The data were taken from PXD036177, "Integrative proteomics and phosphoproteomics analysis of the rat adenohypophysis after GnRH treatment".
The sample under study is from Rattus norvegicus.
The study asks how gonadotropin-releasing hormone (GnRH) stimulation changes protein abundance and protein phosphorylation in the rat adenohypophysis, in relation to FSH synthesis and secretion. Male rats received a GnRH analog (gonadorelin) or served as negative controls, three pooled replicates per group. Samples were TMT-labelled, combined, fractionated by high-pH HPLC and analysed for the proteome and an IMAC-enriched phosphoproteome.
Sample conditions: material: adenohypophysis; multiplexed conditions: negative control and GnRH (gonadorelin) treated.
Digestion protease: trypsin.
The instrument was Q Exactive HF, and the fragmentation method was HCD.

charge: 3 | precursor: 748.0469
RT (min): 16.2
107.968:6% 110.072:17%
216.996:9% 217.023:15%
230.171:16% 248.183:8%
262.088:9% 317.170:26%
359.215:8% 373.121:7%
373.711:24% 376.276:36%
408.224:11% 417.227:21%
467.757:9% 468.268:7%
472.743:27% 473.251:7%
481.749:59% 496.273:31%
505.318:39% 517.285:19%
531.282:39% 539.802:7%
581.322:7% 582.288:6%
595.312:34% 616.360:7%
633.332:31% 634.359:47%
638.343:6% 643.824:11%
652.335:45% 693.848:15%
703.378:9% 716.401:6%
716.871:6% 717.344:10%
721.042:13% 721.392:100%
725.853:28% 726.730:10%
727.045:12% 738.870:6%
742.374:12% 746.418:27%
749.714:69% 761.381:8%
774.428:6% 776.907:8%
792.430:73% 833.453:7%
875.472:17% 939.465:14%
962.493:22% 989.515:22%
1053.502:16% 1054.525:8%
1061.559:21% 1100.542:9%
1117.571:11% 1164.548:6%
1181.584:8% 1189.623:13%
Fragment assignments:
ion	m/z
y4	721.392
y5	792.430
b6²⁺	481.749
y3	634.359
b9²⁺	652.335
b7²⁺	531.282
y2	505.318
y1	376.276
b8²⁺	595.312
b3	633.332
b2	496.273
b10²⁺	725.853
b6-H2O²⁺	472.743
b4	746.418
b3²⁺	317.170
b4²⁺	373.711
b6	962.493
y7-CH4SO	989.515
b7	1061.559
b5²⁺	417.227
y6-CH4SO	875.472
imm. H	110.072
tag ion	230.171
y7	1053.502
y6	939.465
b8	1189.623
p-NH3³⁺	742.374
b5-H2O²⁺	408.224
y8-CH4SO	1117.571
b9-NH3²⁺	643.824
b10-NH3²⁺	717.344
y4-H2O	703.378
internal-NM(+15.99)	262.088
b11²⁺	761.381
b1	359.215
y8	1181.584
b5	833.453
y3-H2O	616.360
y5-H2O	774.428
y8-H2O²⁺	582.288
y8-NH3	1164.548
Proposed peptide: (+229.16)-EHHLSEVQNM(+15.99)ASEEK(+229.16) (0.99)
Modifications: a TMT 6/10/11-plex tag on the N-terminus, oxidation on M10 and a TMT 6/10/11-plex tag on K15
Mass error: +3.9 ppm
Cleavages seen: 14 of 14
Protein match: Isocitrate dehydrogenase [NAD] subunit beta, mitochondrial (Idh3B, Q68FX0)
Organism: Rattus norvegicus
Measured neutral mass: 2241.119 Da